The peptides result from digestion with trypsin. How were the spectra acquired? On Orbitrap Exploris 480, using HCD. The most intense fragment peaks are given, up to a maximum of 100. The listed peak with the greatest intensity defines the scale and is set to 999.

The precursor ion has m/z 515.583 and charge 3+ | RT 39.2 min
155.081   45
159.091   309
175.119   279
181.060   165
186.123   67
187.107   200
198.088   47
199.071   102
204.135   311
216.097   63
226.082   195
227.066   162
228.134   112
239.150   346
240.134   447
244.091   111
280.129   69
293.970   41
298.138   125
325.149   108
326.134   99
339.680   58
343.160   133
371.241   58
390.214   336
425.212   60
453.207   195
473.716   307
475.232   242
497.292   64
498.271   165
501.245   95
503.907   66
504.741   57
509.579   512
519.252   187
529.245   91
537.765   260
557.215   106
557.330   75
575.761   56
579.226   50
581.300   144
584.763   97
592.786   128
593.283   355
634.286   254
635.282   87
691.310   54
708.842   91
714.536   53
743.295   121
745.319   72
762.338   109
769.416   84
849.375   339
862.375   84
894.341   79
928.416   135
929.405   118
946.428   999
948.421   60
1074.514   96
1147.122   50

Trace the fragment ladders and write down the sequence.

The precursor m/z of 515.583 at charge 3+ translates to a neutral mass of 1543.727 Da.

Here is the y series, read from the C-terminus and starting from water plus a proton (19.018):
y2 204.135: +185.117 = a gap that may be G + K (this step gives no order)
y3 390.214: +186.079 = W
y4 519.252: +129.038 = E
y5 634.286: +115.034 = D
y6 762.338: +128.052 = Q
y7 849.375: +87.037 = S
y8 946.428: +97.053 = P
y9 1074.514: +128.086 = K
Mass difference, last y ion to MH+: 470.22 = residues left unassigned

b series, N-terminal end first, starting from the mass of a proton (1.007):
b2 244.091: +243.084 = a gap that may be D + Q, or E + N, or G + W (this step gives no order)
b3 343.160: +99.069 = V

The complement of y 1074.514 lies 128.07 from b 343.160: Q

So far the sequence reads {243.084}VQKPSQDEW{185.117}, with masses in place of the unread parts.

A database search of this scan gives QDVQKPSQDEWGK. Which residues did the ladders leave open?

243.084 Da is QD, whose residues add up to 243.086.
185.117 Da is GK, whose residues add up to 185.116.
Its calculated mass is 1543.727 Da, and the precursor gives 1543.727.

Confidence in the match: high, 99%
Peaks accounted for: 159.091: imm W; 186.123: y2-H2O; 187.107: y2-NH3; 204.135: y2; 216.097: a2; 226.082: b2-H2O; 227.066: b2-NH3; 228.134: int. VQ; 244.091: b2; 325.149: b3-H2O; 326.134: b3-NH3; 339.680: b6-H2O^2; 343.160: b3; 390.214: y3; 453.207: b4-H2O; 473.716: y8^2; 501.245: y4-H2O; 504.741: b9-H2O^2; 509.579: p-H2O^3; 519.252: y4; 529.245: y9-NH3^2; 537.765: y9^2; 581.300: b5-H2O; 592.786: y10-H2O^2; 593.283: y10-NH3^2; 634.286: y5; 691.310: b12-NH3^2; 708.842: y12^2; 743.295: int. PSQDEW; 745.319: y6-NH3; 762.338: y6; 849.375: y7; 928.416: y8-H2O; 929.405: y8-NH3; 946.428: y8; 1074.514: y9